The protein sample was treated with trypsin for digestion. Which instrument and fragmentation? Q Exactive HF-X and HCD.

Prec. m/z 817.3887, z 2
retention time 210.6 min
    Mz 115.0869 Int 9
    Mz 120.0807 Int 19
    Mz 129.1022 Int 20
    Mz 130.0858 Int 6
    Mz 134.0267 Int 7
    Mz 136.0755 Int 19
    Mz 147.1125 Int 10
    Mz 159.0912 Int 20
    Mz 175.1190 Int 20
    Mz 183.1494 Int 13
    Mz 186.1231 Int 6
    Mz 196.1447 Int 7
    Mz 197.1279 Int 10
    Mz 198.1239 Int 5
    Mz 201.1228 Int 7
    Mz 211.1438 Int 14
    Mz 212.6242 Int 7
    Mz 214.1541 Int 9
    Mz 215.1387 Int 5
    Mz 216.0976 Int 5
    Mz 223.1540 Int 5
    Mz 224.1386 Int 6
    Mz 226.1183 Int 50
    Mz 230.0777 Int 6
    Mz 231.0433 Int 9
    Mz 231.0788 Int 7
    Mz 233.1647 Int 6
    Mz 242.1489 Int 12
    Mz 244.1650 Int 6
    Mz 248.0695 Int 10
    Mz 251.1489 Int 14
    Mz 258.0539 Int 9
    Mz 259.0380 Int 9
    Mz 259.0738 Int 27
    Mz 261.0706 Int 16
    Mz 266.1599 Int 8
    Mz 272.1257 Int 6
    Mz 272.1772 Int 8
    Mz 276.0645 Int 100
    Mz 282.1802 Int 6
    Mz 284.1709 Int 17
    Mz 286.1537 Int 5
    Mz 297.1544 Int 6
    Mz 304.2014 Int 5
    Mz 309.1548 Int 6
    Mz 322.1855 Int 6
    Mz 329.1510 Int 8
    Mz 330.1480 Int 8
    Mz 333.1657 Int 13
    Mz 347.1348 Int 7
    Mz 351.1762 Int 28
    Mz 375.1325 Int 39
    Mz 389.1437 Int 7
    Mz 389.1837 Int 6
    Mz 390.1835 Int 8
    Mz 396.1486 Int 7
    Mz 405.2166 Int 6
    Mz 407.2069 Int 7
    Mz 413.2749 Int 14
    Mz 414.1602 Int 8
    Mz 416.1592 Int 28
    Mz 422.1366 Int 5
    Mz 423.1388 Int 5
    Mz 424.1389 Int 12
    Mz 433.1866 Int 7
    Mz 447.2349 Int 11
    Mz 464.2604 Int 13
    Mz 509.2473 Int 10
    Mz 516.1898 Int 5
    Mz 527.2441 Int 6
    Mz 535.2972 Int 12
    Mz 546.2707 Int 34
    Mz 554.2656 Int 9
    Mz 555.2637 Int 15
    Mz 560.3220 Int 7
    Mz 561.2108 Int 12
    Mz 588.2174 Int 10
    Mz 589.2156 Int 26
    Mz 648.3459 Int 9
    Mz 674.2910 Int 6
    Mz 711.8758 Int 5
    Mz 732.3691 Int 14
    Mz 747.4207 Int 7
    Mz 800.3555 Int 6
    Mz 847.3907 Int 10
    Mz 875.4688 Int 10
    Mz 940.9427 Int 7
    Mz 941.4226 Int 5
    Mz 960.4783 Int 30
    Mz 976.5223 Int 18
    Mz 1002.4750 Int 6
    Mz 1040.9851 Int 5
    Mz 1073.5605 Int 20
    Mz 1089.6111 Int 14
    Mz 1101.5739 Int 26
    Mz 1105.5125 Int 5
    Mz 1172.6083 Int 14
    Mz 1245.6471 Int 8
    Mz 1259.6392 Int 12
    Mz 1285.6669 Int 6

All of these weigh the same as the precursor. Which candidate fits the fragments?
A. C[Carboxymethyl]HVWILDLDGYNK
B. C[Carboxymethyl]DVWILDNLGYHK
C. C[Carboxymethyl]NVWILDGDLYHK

C, namely C[Carboxymethyl]NVWILDGDLYHK. The number of matched b and y ions is 1 for A, 3 for B and 13 for C.

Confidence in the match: 99%
Peak labels:
129.1022	y1-H2O
130.0858	y1-NH3
134.0267	a1
136.0755	imm Y
147.1125	y1
159.0912	imm W
248.0695	a2
258.0539	b2-H2O
259.0380	b2-NH3
266.1599	y2-H2O
276.0645	b2
284.1709	y2
347.1348	a3
375.1325	b3
447.2349	y3
560.3220	y4
561.2108	b4
674.2910	b5
732.3691	y6
847.3907	y7
941.4226	b8-H2O
960.4783	y8
1073.5605	y9
1259.6392	y10